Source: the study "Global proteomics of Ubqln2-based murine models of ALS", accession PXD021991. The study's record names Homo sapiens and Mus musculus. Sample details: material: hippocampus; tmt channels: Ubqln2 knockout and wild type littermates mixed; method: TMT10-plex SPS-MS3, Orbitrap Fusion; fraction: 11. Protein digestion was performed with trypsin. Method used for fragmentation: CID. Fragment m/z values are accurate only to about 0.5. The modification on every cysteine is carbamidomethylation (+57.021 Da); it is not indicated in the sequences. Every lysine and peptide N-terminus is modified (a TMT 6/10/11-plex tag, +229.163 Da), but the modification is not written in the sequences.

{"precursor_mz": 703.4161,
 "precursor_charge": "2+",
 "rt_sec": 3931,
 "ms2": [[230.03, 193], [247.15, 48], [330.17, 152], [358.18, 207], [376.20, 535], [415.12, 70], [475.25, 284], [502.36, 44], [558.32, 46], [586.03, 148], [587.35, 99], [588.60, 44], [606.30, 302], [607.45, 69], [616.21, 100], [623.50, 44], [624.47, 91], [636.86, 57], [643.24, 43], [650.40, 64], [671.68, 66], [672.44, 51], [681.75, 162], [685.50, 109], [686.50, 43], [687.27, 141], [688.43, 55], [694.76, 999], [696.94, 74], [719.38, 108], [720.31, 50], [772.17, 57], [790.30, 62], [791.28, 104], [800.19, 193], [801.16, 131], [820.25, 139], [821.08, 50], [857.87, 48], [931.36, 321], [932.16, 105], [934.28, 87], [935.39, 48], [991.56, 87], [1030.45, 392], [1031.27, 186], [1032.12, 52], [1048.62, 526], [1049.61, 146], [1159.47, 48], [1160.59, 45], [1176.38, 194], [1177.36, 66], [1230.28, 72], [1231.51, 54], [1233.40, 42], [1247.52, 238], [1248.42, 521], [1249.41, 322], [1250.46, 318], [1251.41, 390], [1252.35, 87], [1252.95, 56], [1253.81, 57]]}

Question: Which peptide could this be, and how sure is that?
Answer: QGGNTLMVK
Est. probability: 0.99

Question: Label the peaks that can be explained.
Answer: a1+ = 330.17; b1+ = 358.18; y1+ = 376.20; b2+ = 415.12; y2+ = 475.25; a4+ = 558.32; y3+ = 606.30; y3+ 13C = 607.45; b5+ = 687.27; b5+ 13C = 688.43; precursor-H2O++ = 694.76; y4+ = 719.38; y4+ 13C = 720.31; b7+ = 931.36; y7+ = 991.56; b8+ = 1030.45; b8+ 13C = 1031.27; y8+ = 1048.62; y8+ 13C = 1049.61

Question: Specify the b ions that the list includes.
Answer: b1, b2, b5, b7 and b8.